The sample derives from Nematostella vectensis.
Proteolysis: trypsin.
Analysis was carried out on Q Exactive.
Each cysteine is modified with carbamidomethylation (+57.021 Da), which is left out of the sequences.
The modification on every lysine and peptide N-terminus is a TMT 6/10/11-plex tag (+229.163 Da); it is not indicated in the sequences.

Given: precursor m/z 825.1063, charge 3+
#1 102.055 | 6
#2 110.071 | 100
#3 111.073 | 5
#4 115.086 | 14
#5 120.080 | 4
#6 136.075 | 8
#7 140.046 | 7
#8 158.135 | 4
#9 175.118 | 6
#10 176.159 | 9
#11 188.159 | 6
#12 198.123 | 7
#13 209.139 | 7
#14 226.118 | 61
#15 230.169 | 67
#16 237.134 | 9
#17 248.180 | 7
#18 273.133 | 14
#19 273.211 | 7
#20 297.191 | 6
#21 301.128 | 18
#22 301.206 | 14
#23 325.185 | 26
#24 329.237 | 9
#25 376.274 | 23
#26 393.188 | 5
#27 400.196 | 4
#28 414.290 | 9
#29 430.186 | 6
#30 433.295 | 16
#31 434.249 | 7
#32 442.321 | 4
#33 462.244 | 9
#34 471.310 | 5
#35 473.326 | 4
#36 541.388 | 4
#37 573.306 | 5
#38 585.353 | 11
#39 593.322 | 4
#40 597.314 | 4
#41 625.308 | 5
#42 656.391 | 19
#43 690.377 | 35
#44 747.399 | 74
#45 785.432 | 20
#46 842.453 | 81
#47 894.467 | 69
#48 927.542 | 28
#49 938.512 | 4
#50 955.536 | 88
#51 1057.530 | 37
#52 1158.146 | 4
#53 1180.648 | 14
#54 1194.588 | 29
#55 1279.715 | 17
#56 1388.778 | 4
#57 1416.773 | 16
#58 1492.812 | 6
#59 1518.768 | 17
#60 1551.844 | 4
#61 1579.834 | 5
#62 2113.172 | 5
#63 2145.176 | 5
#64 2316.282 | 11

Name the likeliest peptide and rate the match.
ALGNAEGIPQVHYFGPCGK, probability 99%

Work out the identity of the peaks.
110.071 (imm H); 955.536 (b8); 842.453 (b7); 747.399 (y5); 894.467 (y6); 230.169 (tag ion); 226.118 (int PQ); 1057.530 (y7); 690.377 (y4); 1194.588 (y8); 927.542 (a8); 325.185 (int PQV); 376.274 (y1); 785.432 (b6); 656.391 (b5); 301.128 (int HY); 1518.768 (y11); 1279.715 (b11); 433.295 (y2); 1416.773 (b12); 273.133 (int HY-CO); 1180.648 (b10); 301.206 (b1); 585.353 (b4); 462.244 (int PQVH); 414.290 (b2); 237.134 (int VH); 136.075 (imm Y); 273.211 (a1); 198.123 (int PQ-CO); 209.139 (int VH-CO); 102.055 (imm E); 625.308 (int PQVHY); 471.310 (b3); 1579.834 (b13); 111.073 (imm H isotope); 593.322 (y3); 1551.844 (a13); 400.196 (int VHY); 120.080 (imm F); 938.512 (b8-NH3); 1388.778 (a12)

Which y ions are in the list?
y1, y2, y3, y4, y5, y6, y7, y8 and y11.

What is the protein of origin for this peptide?
non-specific serine/threonine protein kinase (NEMVEDRAFT_v1g192152, A7SPP6), residues 95 to 113.

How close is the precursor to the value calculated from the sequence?
With a calculated m/z of 825.1069, the error comes to -0.8 ppm.

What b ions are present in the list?
b1, b2, b3, b4, b5, b6, b7, b8, b10, b11, b12 and b13.